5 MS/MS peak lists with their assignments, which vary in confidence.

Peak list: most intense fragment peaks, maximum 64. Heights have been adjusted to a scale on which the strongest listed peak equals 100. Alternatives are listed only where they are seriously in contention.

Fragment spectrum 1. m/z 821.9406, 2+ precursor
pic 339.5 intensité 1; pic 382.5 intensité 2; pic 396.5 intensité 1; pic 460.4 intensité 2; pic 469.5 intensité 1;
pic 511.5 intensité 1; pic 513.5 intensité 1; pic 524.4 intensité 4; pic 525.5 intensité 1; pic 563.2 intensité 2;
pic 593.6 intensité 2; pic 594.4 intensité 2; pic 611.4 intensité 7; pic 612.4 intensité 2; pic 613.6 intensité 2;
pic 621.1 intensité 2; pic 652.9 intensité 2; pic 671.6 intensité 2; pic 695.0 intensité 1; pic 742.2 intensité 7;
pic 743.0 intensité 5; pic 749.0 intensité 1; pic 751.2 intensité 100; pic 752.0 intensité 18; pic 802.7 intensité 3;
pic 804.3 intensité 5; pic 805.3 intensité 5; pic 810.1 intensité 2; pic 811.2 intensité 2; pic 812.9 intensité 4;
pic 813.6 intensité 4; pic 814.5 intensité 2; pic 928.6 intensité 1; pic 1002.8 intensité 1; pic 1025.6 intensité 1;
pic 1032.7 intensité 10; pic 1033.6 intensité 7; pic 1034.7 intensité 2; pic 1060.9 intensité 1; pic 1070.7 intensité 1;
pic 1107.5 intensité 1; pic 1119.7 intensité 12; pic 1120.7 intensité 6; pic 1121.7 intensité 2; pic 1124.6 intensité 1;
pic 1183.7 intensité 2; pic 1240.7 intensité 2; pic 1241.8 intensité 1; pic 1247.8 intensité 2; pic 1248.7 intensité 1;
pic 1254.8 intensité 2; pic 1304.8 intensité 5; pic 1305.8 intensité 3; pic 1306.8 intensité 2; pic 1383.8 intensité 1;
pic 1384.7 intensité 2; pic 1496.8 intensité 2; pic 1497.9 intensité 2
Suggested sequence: AAPVGQSPFSQLAEIK
Estimated probability: 0.99
Formula: C74H119N19O23
Error: -3.6 ppm
Peptide ends: one end was not made by the enzyme
Matched peaks:
pic 339.5 intensité 1 <unknown>; pic 382.5 intensité 2 <unknown>; pic 396.5 intensité 1 <unknown>; pic 460.4 intensité 2 <unknown>; pic 469.5 intensité 1 <unknown>;
pic 511.5 intensité 1 <unknown>; pic 513.5 intensité 1 <unknown>; pic 524.4 intensité 4 <b6>; pic 525.5 intensité 1 <b6+i>; pic 563.2 intensité 2 <unknown>;
pic 593.6 intensité 2 <unknown>; pic 594.4 intensité 2 <unknown>; pic 611.4 intensité 7 <b7>; pic 612.4 intensité 2 <b7+i>; pic 613.6 intensité 2 <unknown>;
pic 621.1 intensité 2 <unknown>; pic 652.9 intensité 2 <y12^2>; pic 671.6 intensité 2 <unknown>; pic 695.0 intensité 1 <unknown>; pic 742.2 intensité 7 <unknown>;
pic 743.0 intensité 5 <unknown>; pic 749.0 intensité 1 <unknown>; pic 751.2 intensité 100 <y14^2>; pic 752.0 intensité 18 <unknown>; pic 802.7 intensité 3 <unknown>;
pic 804.3 intensité 5 <unknown>; pic 805.3 intensité 5 <unknown>; pic 810.1 intensité 2 <unknown>; pic 811.2 intensité 2 <unknown>; pic 812.9 intensité 4 <precursor-H2O^2>;
pic 813.6 intensité 4 <unknown>; pic 814.5 intensité 2 <unknown>; pic 928.6 intensité 1 <unknown>; pic 1002.8 intensité 1 <unknown>; pic 1025.6 intensité 1 <unknown>;
pic 1032.7 intensité 10 <y9>; pic 1033.6 intensité 7 <y9+i>; pic 1034.7 intensité 2 <unknown>; pic 1060.9 intensité 1 <unknown>; pic 1070.7 intensité 1 <unknown>;
pic 1107.5 intensité 1 <unknown>; pic 1119.7 intensité 12 <y10>; pic 1120.7 intensité 6 <y10+i>; pic 1121.7 intensité 2 <unknown>; pic 1124.6 intensité 1 <unknown>;
pic 1183.7 intensité 2 <unknown>; pic 1240.7 intensité 2 <unknown>; pic 1241.8 intensité 1 <unknown>; pic 1247.8 intensité 2 <y11>; pic 1248.7 intensité 1 <y11+i>;
pic 1254.8 intensité 2 <unknown>; pic 1304.8 intensité 5 <y12>; pic 1305.8 intensité 3 <y12+i>; pic 1306.8 intensité 2 <unknown>; pic 1383.8 intensité 1 <unknown>;
pic 1384.7 intensité 2 <unknown>; pic 1496.8 intensité 2 <b15>; pic 1497.9 intensité 2 <b15+i>

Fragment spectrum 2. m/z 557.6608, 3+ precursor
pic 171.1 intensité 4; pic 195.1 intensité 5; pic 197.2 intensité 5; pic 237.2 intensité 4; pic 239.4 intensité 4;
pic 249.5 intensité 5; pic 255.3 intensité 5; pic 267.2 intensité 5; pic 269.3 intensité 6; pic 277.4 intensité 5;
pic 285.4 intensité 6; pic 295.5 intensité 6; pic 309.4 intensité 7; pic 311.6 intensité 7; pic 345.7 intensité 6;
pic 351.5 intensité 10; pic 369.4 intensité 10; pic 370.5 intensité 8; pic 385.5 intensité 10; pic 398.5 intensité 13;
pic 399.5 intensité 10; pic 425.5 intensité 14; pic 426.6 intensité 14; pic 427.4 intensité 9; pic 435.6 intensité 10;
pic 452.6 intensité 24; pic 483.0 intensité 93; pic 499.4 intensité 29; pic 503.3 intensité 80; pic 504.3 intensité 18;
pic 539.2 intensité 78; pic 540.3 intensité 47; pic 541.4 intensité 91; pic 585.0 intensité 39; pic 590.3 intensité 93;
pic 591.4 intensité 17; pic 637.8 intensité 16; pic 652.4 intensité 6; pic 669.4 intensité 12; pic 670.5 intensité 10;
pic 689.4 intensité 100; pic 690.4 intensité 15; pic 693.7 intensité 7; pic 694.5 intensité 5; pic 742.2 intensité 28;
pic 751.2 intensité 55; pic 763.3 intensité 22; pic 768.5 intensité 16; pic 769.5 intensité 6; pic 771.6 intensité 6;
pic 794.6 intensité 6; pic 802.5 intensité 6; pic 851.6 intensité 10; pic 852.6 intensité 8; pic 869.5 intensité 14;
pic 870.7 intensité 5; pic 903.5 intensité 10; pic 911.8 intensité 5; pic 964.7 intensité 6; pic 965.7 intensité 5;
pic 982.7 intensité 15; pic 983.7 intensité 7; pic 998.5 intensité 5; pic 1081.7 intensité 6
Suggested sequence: AVNLTGLVTLVSGEGLK
Estimated probability: 0.99
Formula: C74H131N19O24
Error: -0.5 ppm
Peptide ends: one end was not made by the enzyme
Matched peaks:
pic 171.1 intensité 4 <b2>; pic 195.1 intensité 5 <unknown>; pic 197.2 intensité 5 <unknown>; pic 237.2 intensité 4 <unknown>; pic 239.4 intensité 4 <unknown>;
pic 249.5 intensité 5 <unknown>; pic 255.3 intensité 5 <unknown>; pic 267.2 intensité 5 <b3-H2O>; pic 269.3 intensité 6 <unknown>; pic 277.4 intensité 5 <unknown>;
pic 285.4 intensité 6 <unknown>; pic 295.5 intensité 6 <unknown>; pic 309.4 intensité 7 <unknown>; pic 311.6 intensité 7 <unknown>; pic 345.7 intensité 6 <unknown>;
pic 351.5 intensité 10 <unknown>; pic 369.4 intensité 10 <unknown>; pic 370.5 intensité 8 <unknown>; pic 385.5 intensité 10 <unknown>; pic 398.5 intensité 13 <unknown>;
pic 399.5 intensité 10 <unknown>; pic 425.5 intensité 14 <unknown>; pic 426.6 intensité 14 <unknown>; pic 427.4 intensité 9 <unknown>; pic 435.6 intensité 10 <b9^2>;
pic 452.6 intensité 24 <y9^2>; pic 483.0 intensité 93 <b10-H2O^2>; pic 499.4 intensité 29 <b5>; pic 503.3 intensité 80 <y5>; pic 504.3 intensité 18 <y5+i>;
pic 539.2 intensité 78 <b6-NH3>; pic 540.3 intensité 47 <unknown>; pic 541.4 intensité 91 <b11^2>; pic 585.0 intensité 39 <b12^2>; pic 590.3 intensité 93 <y6>;
pic 591.4 intensité 17 <y6+i>; pic 637.8 intensité 16 <y13^2>; pic 652.4 intensité 6 <b7-NH3>; pic 669.4 intensité 12 <b7>; pic 670.5 intensité 10 <unknown>;
pic 689.4 intensité 100 <y7>; pic 690.4 intensité 15 <y7+i>; pic 693.7 intensité 7 <unknown>; pic 694.5 intensité 5 <unknown>; pic 742.2 intensité 28 <y15-H2O^2>;
pic 751.2 intensité 55 <y15^2>; pic 763.3 intensité 22 <b16^2>; pic 768.5 intensité 16 <b8>; pic 769.5 intensité 6 <b8+i>; pic 771.6 intensité 6 <unknown>;
pic 794.6 intensité 6 <unknown>; pic 802.5 intensité 6 <y8>; pic 851.6 intensité 10 <unknown>; pic 852.6 intensité 8 <unknown>; pic 869.5 intensité 14 <b9>;
pic 870.7 intensité 5 <unknown>; pic 903.5 intensité 10 <y9>; pic 911.8 intensité 5 <unknown>; pic 964.7 intensité 6 <unknown>; pic 965.7 intensité 5 <unknown>;
pic 982.7 intensité 15 <b10>; pic 983.7 intensité 7 <b10+i>; pic 998.5 intensité 5 <unknown>; pic 1081.7 intensité 6 <b11>

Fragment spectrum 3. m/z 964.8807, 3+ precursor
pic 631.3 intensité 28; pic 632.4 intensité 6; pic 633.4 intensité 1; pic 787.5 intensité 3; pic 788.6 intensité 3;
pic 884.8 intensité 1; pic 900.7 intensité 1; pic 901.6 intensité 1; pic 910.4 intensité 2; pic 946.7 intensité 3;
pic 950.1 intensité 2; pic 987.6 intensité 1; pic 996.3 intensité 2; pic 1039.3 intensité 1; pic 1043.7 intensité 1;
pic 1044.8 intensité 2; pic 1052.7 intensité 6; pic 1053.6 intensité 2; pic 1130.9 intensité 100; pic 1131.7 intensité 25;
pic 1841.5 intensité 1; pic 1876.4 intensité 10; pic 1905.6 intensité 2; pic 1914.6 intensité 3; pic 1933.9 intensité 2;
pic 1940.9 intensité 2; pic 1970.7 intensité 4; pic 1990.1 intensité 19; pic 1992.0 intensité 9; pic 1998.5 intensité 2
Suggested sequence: RSVPSLVQQANLSPLEVTALRPPTIGF isolated at M+2
Estimated probability: 0.60
Matched peaks:
pic 631.3 intensité 28 <y6>; pic 632.4 intensité 6 <y6+i>; pic 633.4 intensité 1 <unknown>; pic 787.5 intensité 3 <y7>; pic 788.6 intensité 3 <unknown>;
pic 884.8 intensité 1 <unknown>; pic 900.7 intensité 1 <unknown>; pic 901.6 intensité 1 <unknown>; pic 910.4 intensité 2 <b17^2>; pic 946.7 intensité 3 <unknown>;
pic 950.1 intensité 2 <unknown>; pic 987.6 intensité 1 <unknown>; pic 996.3 intensité 2 <unknown>; pic 1039.3 intensité 1 <unknown>; pic 1043.7 intensité 1 <unknown>;
pic 1044.8 intensité 2 <unknown>; pic 1052.7 intensité 6 <b20^2>; pic 1053.6 intensité 2 <unknown>; pic 1130.9 intensité 100 <b21^2>; pic 1131.7 intensité 25 <unknown>;
pic 1841.5 intensité 1 <unknown>; pic 1876.4 intensité 10 <unknown>; pic 1905.6 intensité 2 <unknown>; pic 1914.6 intensité 3 <unknown>; pic 1933.9 intensité 2 <unknown>;
pic 1940.9 intensité 2 <unknown>; pic 1970.7 intensité 4 <unknown>; pic 1990.1 intensité 19 <unknown>; pic 1992.0 intensité 9 <unknown>; pic 1998.5 intensité 2 <unknown>

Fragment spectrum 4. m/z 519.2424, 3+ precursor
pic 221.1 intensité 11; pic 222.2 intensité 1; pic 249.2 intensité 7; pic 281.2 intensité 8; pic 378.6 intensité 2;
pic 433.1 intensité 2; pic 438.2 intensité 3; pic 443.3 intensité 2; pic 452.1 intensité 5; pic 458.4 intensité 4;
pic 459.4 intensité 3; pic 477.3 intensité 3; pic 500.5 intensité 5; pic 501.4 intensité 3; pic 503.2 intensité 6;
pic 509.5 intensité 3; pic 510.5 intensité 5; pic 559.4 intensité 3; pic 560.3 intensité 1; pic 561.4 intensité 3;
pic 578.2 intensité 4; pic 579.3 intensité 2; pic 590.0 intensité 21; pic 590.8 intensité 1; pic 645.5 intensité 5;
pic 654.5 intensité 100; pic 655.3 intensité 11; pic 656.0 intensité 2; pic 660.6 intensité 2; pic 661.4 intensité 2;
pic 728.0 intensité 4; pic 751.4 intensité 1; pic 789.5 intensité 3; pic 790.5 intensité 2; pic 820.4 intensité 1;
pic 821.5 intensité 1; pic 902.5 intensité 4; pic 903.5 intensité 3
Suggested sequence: TFEGGFRGNDQEAK
Estimated probability: 0.85
Formula: C66H98N20O24
Error: -0.6 ppm
Peptide ends: one end was not made by the enzyme
Matched peaks:
pic 221.1 intensité 11 <a2>; pic 222.2 intensité 1 <unknown>; pic 249.2 intensité 7 <b2>; pic 281.2 intensité 8 <unknown>; pic 378.6 intensité 2 <unknown>;
pic 433.1 intensité 2 <unknown>; pic 438.2 intensité 3 <unknown>; pic 443.3 intensité 2 <unknown>; pic 452.1 intensité 5 <unknown>; pic 458.4 intensité 4 <unknown>;
pic 459.4 intensité 3 <unknown>; pic 477.3 intensité 3 <unknown>; pic 500.5 intensité 5 <unknown>; pic 501.4 intensité 3 <unknown>; pic 503.2 intensité 6 <unknown>;
pic 509.5 intensité 3 <unknown>; pic 510.5 intensité 5 <unknown>; pic 559.4 intensité 3 <unknown>; pic 560.3 intensité 1 <unknown>; pic 561.4 intensité 3 <y10^2>;
pic 578.2 intensité 4 <unknown>; pic 579.3 intensité 2 <unknown>; pic 590.0 intensité 21 <y11^2>; pic 590.8 intensité 1 <unknown>; pic 645.5 intensité 5 <y12-H2O^2>;
pic 654.5 intensité 100 <y12^2>; pic 655.3 intensité 11 <unknown>; pic 656.0 intensité 2 <unknown>; pic 660.6 intensité 2 <unknown>; pic 661.4 intensité 2 <unknown>;
pic 728.0 intensité 4 <y13^2>; pic 751.4 intensité 1 <unknown>; pic 789.5 intensité 3 <unknown>; pic 790.5 intensité 2 <unknown>; pic 820.4 intensité 1 <unknown>;
pic 821.5 intensité 1 <unknown>; pic 902.5 intensité 4 <unknown>; pic 903.5 intensité 3 <unknown>

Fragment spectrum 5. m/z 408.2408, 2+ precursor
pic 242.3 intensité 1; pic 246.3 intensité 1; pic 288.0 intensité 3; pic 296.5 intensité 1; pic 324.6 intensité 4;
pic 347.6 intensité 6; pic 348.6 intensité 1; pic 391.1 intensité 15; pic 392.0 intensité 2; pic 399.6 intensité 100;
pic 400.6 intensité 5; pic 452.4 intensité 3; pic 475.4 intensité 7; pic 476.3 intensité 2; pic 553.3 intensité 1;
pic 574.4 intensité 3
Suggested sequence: QLVQTAR
Estimated probability: 0.98
Formula: C34H62N12O11
Error: +1.2 ppm
Peptide ends: one end was not made by the enzyme
Matched peaks:
pic 242.3 intensité 1 <b2>; pic 246.3 intensité 1 <y2>; pic 288.0 intensité 3 <y5^2>; pic 296.5 intensité 1 <unknown>; pic 324.6 intensité 4 <unknown>;
pic 347.6 intensité 6 <unknown>; pic 348.6 intensité 1 <unknown>; pic 391.1 intensité 15 <unknown>; pic 392.0 intensité 2 <unknown>; pic 399.6 intensité 100 <precursor-H2O^2>;
pic 400.6 intensité 5 <unknown>; pic 452.4 intensité 3 <b4-NH3>; pic 475.4 intensité 7 <y4>; pic 476.3 intensité 2 <y4+i>; pic 553.3 intensité 1 <unknown>;
pic 574.4 intensité 3 <y5>

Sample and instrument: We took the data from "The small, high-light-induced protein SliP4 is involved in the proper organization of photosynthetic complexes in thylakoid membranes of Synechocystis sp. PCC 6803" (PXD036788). Sample from Synechocystis sp. PCC 6803. The digesting enzyme was trypsin. Instrument = LTQ Orbitrap Velos. The fragment scans are low resolution (about ±0.5 m/z).